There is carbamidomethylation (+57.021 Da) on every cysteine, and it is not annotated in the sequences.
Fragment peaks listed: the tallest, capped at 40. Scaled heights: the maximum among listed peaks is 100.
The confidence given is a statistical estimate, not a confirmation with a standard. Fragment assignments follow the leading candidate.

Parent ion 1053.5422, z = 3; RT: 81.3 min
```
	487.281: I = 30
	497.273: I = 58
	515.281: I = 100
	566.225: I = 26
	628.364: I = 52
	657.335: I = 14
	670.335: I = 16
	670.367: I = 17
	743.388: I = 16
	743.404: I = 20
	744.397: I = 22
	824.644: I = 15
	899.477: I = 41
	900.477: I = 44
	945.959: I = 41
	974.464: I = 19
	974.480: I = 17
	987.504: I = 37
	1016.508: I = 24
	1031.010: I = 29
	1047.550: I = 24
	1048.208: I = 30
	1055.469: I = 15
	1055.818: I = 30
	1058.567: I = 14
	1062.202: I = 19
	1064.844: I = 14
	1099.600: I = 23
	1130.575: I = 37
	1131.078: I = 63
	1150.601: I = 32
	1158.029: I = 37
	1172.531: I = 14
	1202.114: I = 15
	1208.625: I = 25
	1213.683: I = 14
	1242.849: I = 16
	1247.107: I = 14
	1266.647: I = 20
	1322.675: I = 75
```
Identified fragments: 657.335 is y5; 1130.575 is y20^2+; 1208.625 is y22^2+; 1322.675 is y24^2+; 515.281 is b5; 628.364 is b6; 743.388 is b7; 899.477 is b9; 1099.600 is b11; 1150.601 is b22^2+; 497.273 is b5-18; 1047.550 is prec-18^3+; 900.477 is b9 isotope; 1131.078 is y20^2+ isotope
Sequence: LSQSVIDGVTVLGGQFHDYGLLTTPQLHY [0.90]
Modified residues: none
Error: -1.2 ppm
Intensity explained: 52%
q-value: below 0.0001
Source protein: Phosphoacetylglucosamine mutase (PGM3, O95394)
Residues: 136-164
Organism: Homo sapiens
Observed mass: 3157.605 Da
Cleavage: one end was not made by the enzyme
Order not fixed by the main ion series: L1-V5, G8-V9, T10-V11, L12-L22, P25-Y29

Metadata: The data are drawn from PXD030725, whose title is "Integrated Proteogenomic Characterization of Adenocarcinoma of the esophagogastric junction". Organism(s): Homo sapiens. Tissue ground under liquid nitrogen, lysed, TCA precipitated, trypsin digested; phosphopeptides enriched by IMAC; nanoElute reversed-phase gradient, timsTOF Pro in PASEF mode. Conditions of this sample: material: esophagogastric junction tissue. The peptides come from proteins digested with trypsin.